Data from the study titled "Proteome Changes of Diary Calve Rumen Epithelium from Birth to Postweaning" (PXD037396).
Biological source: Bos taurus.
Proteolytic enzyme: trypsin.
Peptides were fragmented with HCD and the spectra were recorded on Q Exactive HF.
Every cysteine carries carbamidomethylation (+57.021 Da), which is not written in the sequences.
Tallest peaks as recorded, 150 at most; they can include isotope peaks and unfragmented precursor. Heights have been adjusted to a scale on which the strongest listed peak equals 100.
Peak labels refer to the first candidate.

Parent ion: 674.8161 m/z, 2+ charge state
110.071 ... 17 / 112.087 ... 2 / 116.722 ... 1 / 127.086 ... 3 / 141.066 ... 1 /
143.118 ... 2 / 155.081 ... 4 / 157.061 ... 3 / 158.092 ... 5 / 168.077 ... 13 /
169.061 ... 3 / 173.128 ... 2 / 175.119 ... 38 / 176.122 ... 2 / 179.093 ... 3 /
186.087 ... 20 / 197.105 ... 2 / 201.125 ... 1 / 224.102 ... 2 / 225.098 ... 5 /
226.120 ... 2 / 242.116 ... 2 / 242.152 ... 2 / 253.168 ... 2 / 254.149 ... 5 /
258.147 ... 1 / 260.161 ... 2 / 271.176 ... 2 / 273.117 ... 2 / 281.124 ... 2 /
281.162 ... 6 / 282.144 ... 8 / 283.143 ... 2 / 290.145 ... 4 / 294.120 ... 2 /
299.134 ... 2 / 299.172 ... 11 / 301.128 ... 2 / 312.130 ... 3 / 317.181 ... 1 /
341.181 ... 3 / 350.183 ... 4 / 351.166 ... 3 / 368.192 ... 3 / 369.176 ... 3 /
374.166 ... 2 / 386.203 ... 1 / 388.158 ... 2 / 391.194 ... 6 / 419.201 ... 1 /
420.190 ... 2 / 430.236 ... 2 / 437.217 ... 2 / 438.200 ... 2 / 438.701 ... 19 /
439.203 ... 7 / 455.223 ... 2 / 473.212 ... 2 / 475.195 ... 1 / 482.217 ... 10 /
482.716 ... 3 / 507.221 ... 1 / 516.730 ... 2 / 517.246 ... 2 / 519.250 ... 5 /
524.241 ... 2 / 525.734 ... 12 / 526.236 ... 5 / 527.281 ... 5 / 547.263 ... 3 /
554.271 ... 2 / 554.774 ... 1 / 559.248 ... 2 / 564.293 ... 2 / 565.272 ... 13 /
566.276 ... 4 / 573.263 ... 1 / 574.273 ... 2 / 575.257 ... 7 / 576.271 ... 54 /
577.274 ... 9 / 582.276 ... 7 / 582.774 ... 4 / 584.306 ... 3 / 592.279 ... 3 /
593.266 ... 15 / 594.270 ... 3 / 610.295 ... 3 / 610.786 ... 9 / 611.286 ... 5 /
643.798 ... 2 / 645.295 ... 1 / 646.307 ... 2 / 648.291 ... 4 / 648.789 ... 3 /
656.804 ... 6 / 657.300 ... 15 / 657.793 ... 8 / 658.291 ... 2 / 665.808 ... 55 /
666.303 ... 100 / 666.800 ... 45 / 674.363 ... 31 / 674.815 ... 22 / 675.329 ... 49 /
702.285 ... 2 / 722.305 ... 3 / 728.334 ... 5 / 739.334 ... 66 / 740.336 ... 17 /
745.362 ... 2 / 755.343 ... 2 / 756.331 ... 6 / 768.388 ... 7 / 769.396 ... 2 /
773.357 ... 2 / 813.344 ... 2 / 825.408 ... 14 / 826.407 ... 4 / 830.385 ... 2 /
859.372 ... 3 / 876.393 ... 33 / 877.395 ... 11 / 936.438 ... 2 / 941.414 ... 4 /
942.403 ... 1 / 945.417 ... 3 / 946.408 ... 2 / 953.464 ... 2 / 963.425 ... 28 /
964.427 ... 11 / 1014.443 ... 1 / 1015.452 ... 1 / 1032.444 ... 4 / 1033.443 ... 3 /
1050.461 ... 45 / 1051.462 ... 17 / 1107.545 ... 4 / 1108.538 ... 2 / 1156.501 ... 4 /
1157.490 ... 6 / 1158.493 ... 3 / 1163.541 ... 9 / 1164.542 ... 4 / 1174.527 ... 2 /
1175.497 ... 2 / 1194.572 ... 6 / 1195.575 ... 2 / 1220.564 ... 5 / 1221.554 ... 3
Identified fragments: {"175.119": "y1 +R", "290.145": "y2 +D", "391.194": "y3 +T", "519.250": "y4 +Q", "576.271": "y5 +G", "739.334": "y6 +Y", "876.393": "y7 +H", "438.701": "y7 2+", "963.425": "y8 +S", "482.217": "y8 2+", "1050.461": "y9 +S", "525.734": "y9 2+", "1163.541": "y10 +L", "582.276": "y10 2+", "1220.564": "y11 +G", "610.786": "y11 2+", "186.087": "b2 +QG", "299.172": "b3 +L", "386.203": "b4 +S", "610.295": "b6 +SH", "773.357": "b7 +Y", "830.385": "b8 +G", "273.117": "y2-NH3", "374.166": "y3-NH3", "559.248": "y5-NH3", "722.305": "y6-NH3", "859.372": "y7-NH3", "945.417": "y8-H2O", "946.408": "y8-NH3", "473.212": "y8-H2O 2+", "1032.444": "y9-H2O", "516.730": "y9-H2O 2+", "573.263": "y10-H2O 2+", "168.077": "b2-H2O", "169.061": "b2-NH3", "281.162": "b3-H2O", "282.144": "b3-NH3", "368.192": "b4-H2O", "369.176": "b4-NH3", "455.223": "b5-H2O", "592.279": "b6-H2O", "593.266": "b6-NH3", "755.343": "b7-H2O", "756.331": "b7-NH3", "813.344": "b8-NH3", "941.414": "b9-NH3", "1156.501": "b11-H2O", "1157.490": "b11-NH3", "158.092": "a2", "271.176": "a3", "745.362": "a7", "665.808": "parent-H2O 2+", "666.303": "parent-NH3 2+", "674.815": "parent 2+", "173.128": "internal-LS-CO", "197.105": "internal-SH-CO", "201.125": "internal-LS", "225.098": "internal-SH", "294.120": "internal-SSH-H2O", "301.128": "internal-HY", "312.130": "internal-SSH", "388.158": "internal-SHY", "475.195": "internal-SSHY", "110.071": "H immonium", "112.087": "R-NH3 immonium", "176.122": "y1 isotope", "439.203": "y7 2+ isotope", "482.716": "y8 2+ isotope", "526.236": "y9 2+ isotope", "577.274": "y5 isotope", "582.774": "y10 2+ isotope", "594.270": "b6-NH3 isotope", "611.286": "y11 2+ isotope", "666.800": "parent-NH3 2+ isotope", "740.336": "y6 isotope", "877.395": "y7 isotope", "964.427": "y8 isotope", "1033.443": "y9-H2O isotope", "1051.462": "y9 isotope", "1158.493": "b11-NH3 isotope", "1164.542": "y10 isotope"}
Match: QGLSSHYGQTDR [confident]
PTMs: none
Calculated monoisotopic mass: 1347.6167 Da
Precursor error: +0.7 ppm
Matched intensity: 75%
Bonds covered: 11 of 11
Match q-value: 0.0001
Protein's organism: Bos taurus
Measured neutral mass: 1347.618 Da
Residues the ladder does not order: none